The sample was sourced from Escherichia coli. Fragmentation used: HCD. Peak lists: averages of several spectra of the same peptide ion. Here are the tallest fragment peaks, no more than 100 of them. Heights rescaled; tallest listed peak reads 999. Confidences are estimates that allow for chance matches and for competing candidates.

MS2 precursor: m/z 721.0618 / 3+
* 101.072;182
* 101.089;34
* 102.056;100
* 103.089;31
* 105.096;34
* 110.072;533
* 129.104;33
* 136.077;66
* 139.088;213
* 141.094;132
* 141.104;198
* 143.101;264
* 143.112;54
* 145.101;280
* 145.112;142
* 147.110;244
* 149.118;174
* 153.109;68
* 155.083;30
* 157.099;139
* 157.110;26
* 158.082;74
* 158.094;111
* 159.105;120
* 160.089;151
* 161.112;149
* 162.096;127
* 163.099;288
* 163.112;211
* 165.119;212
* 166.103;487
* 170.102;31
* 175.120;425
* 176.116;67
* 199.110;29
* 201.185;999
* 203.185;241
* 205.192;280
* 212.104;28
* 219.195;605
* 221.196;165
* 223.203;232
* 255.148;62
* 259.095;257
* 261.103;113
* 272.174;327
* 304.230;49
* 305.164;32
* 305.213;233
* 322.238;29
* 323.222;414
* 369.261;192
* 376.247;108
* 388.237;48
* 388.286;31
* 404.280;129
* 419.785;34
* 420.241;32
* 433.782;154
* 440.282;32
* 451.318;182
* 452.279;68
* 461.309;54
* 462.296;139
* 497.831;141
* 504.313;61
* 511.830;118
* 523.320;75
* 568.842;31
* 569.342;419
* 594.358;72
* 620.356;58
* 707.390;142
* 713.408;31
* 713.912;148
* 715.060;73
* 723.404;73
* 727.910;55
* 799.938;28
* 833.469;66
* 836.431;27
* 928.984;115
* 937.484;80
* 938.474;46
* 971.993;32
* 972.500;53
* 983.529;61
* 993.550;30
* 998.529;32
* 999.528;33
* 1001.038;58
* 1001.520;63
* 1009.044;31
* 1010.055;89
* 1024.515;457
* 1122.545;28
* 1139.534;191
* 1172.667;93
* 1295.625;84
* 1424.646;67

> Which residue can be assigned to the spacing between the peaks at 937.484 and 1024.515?
The residue mass of serine (S) is 87.032, which matches the gap of 87.031.

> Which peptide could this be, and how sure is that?
[iTRAQ8plex]-K[iTRAQ8plex]EGVN[Deamidated]STESGLQFR (0.99)

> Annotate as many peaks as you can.
Imm-Q: 101.072
Imm-E: 102.056
y1-H2O: 157.110
y1-NH3: 158.094
y1: 175.120
y2-NH3: 305.164
whole tag: 305.213
b1 2+: 369.261
b2 2+: 433.782
b3 2+: 462.296
b4 2+: 511.830
b5 2+: 569.342
y5: 620.356
y6: 707.390
p-H2O 3+: 715.060
b8 2+: 727.910
b10 2+: 799.938
y7: 836.431
y8: 937.484
y8 13C: 938.474
y9: 1024.515
y10: 1139.534
y12: 1295.625
y13: 1424.646